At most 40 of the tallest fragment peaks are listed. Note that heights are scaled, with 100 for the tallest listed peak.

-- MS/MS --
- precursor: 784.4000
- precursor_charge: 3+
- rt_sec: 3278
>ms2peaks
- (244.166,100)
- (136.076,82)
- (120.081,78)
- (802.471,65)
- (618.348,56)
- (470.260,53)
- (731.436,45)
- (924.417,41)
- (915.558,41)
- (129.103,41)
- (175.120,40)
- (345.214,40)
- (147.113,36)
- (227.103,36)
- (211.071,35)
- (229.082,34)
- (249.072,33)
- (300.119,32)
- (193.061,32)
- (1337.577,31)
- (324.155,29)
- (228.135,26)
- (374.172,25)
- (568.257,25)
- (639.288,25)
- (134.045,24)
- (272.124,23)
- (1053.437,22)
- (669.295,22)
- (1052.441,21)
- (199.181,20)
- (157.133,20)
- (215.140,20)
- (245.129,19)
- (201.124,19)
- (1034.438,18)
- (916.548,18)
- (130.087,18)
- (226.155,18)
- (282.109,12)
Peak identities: 147.113 -> y1; 244.166 -> y2; 345.214 -> y3; 618.348 -> y6; 731.436 -> y7; 802.471 -> y8; 915.558 -> y9; 229.082 -> b2; 300.119 -> b3; 1052.441 -> b10; 1337.577 -> b13; 669.295 -> b13^2; 129.103 -> y1-H2O; 130.087 -> y1-NH3; 226.155 -> y2-H2O; 211.071 -> b2-H2O; 282.109 -> b3-H2O; 1034.438 -> b10-H2O; 272.124 -> a3; 201.124 -> int LS; 568.257 -> int PGFHE; 639.288 -> int PGFHEA; 120.081 -> imm. F; 1053.437 -> b10 M+1
Sequence: [+42.0106]-EGANPGFHEAIGDVLALSVSTPK (0.99)
Mods: acetylation on the N-terminus
Formula: C104H163N27O35
Precursor mass error: -1.0 ppm
Intensity explained: 62%
Source protein: Angiotensin-converting enzyme (ACE, P12821)
Protein positions: 1008-1030

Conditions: The sample analysed here came from Homo sapiens. Conditions of this sample: material: ejaculated spermatozoa. The digesting enzyme was trypsin. Fragmentation was carried out by HCD.